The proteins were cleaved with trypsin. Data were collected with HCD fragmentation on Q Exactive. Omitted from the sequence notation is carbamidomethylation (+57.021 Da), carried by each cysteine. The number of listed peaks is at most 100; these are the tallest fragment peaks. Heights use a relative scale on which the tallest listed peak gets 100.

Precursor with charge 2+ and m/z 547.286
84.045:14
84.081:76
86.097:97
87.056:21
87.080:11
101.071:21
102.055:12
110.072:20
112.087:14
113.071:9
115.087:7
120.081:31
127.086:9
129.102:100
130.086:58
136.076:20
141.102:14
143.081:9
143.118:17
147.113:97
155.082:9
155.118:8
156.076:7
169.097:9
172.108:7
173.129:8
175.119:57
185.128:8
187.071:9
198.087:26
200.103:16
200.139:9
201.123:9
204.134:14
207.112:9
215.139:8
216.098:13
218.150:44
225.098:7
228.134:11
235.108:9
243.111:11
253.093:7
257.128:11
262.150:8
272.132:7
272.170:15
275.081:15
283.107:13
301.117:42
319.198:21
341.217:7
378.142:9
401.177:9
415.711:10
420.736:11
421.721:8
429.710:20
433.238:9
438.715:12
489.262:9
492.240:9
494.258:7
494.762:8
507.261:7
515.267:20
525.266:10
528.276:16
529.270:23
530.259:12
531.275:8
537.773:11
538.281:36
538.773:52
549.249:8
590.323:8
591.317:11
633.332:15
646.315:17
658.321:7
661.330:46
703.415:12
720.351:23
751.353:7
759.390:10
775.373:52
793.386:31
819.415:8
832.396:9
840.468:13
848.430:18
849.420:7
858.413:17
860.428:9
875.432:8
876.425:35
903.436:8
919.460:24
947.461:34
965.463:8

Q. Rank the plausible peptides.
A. RDEFINTAK
Reliability: firm, 99%

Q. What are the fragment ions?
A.
147.113	y1 +K
218.150	y2 +A
319.198	y3 +T
433.238	y4 +N
272.132	b2 +RD
401.177	b3 +E
661.330	b5 +FI
775.373	b6 +N
876.425	b7 +T
438.715	b7^2
947.461	b8 +A
129.102	y1-H2O
130.086	y1-NH3
200.139	y2-H2O
201.123	y2-NH3
919.460	y8-H2O
858.413	b7-H2O
429.710	b7-H2O^2
633.332	a5
848.430	a7
538.281	precursor-H2O^2
538.773	precursor-NH3^2
84.045	immonium E-H2O
84.081	immonium K-NH3
86.097	immonium L/I
87.056	immonium N
102.055	immonium E
112.087	immonium R-NH3
120.081	immonium F

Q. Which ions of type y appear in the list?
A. y1, y2, y3 and y4.

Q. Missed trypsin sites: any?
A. Yes: after R1 (1 in all).

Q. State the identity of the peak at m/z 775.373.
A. That peak, m/z 775.373, is b6: the first 6 residues (RDEFIN), charge 1+.